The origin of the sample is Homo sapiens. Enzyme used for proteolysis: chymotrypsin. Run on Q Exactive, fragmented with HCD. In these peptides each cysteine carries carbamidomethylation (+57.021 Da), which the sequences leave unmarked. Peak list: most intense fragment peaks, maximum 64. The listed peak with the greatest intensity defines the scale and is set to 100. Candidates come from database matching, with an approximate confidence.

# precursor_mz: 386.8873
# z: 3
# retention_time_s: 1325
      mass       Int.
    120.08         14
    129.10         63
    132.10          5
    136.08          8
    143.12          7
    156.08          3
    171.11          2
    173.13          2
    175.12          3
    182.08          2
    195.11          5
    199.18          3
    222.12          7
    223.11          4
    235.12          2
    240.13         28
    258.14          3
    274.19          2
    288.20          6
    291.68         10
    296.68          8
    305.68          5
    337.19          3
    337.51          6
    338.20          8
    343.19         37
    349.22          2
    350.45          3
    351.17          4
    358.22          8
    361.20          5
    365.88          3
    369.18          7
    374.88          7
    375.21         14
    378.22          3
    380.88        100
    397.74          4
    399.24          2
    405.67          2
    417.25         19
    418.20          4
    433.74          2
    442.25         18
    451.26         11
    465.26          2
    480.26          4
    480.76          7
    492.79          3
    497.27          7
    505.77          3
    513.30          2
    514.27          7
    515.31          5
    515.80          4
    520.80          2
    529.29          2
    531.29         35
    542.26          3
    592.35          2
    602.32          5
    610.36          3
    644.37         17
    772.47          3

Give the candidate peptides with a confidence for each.
EKEKLNERL (99%)

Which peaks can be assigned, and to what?
132.10 -> y1+ | 240.13 -> b2-H2O+ | 258.14 -> b2+ | 288.20 -> y2+ | 305.68 -> b5-H2O++ | 369.18 -> b3-H2O+ | 378.22 -> y6-NH3++ | 380.88 -> precursor-H2O+++ | 399.24 -> y3-H2O+ | 417.25 -> y3+ | 442.25 -> y7-H2O++ | 451.26 -> y7++ | 497.27 -> b4-H2O+ | 505.77 -> b8-NH3++ | 515.31 -> y8++ | 531.29 -> y4+ | 610.36 -> b5-H2O+ | 644.37 -> y5+ | 772.47 -> y6+

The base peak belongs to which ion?
The peak at m/z 380.88 belongs to precursor-H2O+++, i.e. the whole peptide after loss of water.

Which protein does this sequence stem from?
60 kDa heat shock protein, mitochondrial (HSPD1, P10809), residues 386 to 394.

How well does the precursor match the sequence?
With a calculated m/z of 386.8874, the error comes to -0.3 ppm.

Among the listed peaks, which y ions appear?
y1, y2, y3, y4, y5, y6, y7 and y8.